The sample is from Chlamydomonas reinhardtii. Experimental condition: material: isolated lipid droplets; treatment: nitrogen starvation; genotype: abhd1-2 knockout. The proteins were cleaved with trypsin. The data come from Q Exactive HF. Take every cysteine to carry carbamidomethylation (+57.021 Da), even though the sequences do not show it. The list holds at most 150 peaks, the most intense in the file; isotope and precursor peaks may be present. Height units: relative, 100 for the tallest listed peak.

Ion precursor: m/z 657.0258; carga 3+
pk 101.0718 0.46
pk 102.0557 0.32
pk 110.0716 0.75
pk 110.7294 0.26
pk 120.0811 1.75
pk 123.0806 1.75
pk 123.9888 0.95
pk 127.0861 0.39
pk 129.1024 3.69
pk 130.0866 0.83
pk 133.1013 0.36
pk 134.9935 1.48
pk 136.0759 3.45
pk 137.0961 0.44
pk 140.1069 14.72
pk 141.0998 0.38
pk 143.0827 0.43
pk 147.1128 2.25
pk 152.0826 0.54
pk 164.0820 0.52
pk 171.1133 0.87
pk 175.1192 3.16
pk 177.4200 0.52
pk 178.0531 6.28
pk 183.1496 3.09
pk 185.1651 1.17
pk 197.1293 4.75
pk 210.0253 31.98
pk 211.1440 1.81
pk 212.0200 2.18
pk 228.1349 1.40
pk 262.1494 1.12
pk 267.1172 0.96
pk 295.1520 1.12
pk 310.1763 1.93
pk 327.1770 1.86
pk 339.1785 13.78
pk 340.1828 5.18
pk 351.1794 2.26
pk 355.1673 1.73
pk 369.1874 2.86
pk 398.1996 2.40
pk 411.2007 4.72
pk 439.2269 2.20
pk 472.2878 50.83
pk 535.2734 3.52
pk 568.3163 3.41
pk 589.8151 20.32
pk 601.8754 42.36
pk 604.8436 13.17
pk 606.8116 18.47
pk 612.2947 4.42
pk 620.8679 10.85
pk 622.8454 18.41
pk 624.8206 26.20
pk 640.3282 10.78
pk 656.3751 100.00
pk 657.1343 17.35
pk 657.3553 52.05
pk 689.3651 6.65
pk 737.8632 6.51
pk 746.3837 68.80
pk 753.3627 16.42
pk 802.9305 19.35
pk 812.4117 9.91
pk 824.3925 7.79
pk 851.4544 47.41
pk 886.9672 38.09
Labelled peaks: 175.1192: y1+ +R, 262.1494: y2+ +S, 472.2878: y4+ +PL, 589.8151: y11++, 689.3651: y13++ +AQ, 746.3837: y14++ +N, 802.9305: y15++ +I, 851.4544: y16++ +P, 886.9672: y17++ +A, 197.1293: b2+ +VP, 228.1349: y4-NH3++, 737.8632: y14-NH3++, 183.1496: int PI-CO, 211.1440: int PI, 369.1874: int PRD, 411.2007: int NAQP, 101.0718: imm. Q
Proposed peptides:
1. VPAPINAQPSGPPRDPLSR - 0.99
Modifications: none; Formula: C86H141N27O26; Monoisotopic mass: 1968.0541 Da; Precursor error: +0.7 ppm; Intensity explained: 38%; Bonds covered: 9 of 18; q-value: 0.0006; Precursor neutral mass: 1968.056 Da; Residues whose order the peaks leave open: V1-P2, A7-Q8, P9-D15, P16-L17